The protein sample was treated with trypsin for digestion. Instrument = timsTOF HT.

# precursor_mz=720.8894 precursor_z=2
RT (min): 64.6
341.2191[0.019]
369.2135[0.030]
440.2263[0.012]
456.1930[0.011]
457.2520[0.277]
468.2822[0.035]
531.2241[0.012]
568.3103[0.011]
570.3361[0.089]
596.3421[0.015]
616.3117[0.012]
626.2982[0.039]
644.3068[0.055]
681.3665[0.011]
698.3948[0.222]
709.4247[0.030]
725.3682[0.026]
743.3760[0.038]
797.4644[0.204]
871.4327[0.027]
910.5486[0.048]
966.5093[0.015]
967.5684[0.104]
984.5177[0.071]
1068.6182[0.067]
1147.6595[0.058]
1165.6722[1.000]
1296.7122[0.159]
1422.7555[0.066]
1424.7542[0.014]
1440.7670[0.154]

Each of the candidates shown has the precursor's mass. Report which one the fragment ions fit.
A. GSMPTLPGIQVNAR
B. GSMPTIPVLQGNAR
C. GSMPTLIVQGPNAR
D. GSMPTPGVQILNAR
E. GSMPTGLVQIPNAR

Final answer: E, GSMPTGLVQIPNAR. Totals of matched b and y ions: 4 for A, 4 for B, 6 for C, 4 for D and 14 for E.

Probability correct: 99%
Assigned peaks:
341.2191: internal-LVQ
369.2135: internal-PTGL
440.2263: y4-NH3+
456.1930: b5-H2O+
457.2520: y4+
468.2822: internal-PTGLV
531.2241: b6+
570.3361: y5+
596.3421: internal-PTGLVQ
616.3117: a7+
626.2982: b7-H2O+
644.3068: b7+
681.3665: y6-NH3+
698.3948: y6+
725.3682: b8-H2O+
743.3760: b8+
797.4644: y7+
871.4327: b9+
910.5486: y8+
966.5093: b10-H2O+
967.5684: y9+
984.5177: b10+
1068.6182: y10+
1147.6595: y11-H2O+
1165.6722: y11+
1296.7122: y12+
1440.7670: p+